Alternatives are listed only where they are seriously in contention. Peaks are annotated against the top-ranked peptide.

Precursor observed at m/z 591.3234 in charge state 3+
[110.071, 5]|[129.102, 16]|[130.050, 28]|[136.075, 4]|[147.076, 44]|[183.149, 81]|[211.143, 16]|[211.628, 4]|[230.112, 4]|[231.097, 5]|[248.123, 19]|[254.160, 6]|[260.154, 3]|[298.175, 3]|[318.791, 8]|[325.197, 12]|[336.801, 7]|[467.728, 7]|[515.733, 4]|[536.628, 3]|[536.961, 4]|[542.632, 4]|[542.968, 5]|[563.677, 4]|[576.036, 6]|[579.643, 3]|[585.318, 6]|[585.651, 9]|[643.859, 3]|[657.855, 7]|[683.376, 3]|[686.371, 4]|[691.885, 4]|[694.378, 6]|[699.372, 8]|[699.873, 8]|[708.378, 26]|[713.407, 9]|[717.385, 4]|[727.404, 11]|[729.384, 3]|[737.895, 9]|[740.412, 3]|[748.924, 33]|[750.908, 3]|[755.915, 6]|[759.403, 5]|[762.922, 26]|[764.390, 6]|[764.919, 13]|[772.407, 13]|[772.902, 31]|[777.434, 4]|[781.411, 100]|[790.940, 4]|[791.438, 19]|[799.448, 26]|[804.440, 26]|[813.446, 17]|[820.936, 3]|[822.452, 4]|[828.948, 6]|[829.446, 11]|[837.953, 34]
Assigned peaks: y1 +Q = 147.076, y2 +T = 248.123, y15 2+ = 737.895, y16 2+ +S = 781.411, y17 2+ +I = 837.953, b2 +PI = 211.143, b3 +S = 298.175, b14 2+ = 691.885, b15 2+ +A = 727.404, b16 2+ +A = 762.922, b17 2+ +T = 813.446, y1-NH3 = 130.050, y2-H2O = 230.112, y2-NH3 = 231.097, y15-NH3 2+ = 729.384, y16-H2O 2+ = 772.407, y16-NH3 2+ = 772.902, y17-H2O 2+ = 828.948, y17-NH3 2+ = 829.446, b14-NH3 2+ = 683.376, b17-H2O 2+ = 804.440, a2 = 183.149, parent-H2O 3+ = 585.318, parent-NH3 3+ = 585.651, int(RP) = 254.160, int(ARP) = 325.197, Imm-Y = 136.075
Best candidate: PISGGGYRARPAKAAATQ
Assignment confidence: very likely, 90%
Other possibilities: nothing close
Formula: C76H126N26O23 | Calculated mass: 1770.9489 Da | Intensity explained: 65% | Bonds covered: 7 of 17 | Protein match: Fibrinogen beta chain (FGB, P02675) | Residues: 65-82 | Taxon: Homo sapiens | Observed mass: 1770.948 Da

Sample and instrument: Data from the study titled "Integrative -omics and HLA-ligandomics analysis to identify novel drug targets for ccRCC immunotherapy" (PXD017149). Sample species: Homo sapiens. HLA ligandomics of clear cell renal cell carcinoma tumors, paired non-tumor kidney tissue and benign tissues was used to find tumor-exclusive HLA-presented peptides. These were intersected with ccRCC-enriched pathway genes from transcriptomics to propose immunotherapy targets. Sample details: material: tumor tissue; clinical group: clear cell renal cell carcinoma; extract: HLA class II peptides (Tü39 and L243 immunoprecipitation). Data were acquired on peptides that had not been treated with a protease. Tandem mass spectra were obtained on LTQ Orbitrap by means of HCD fragmentation.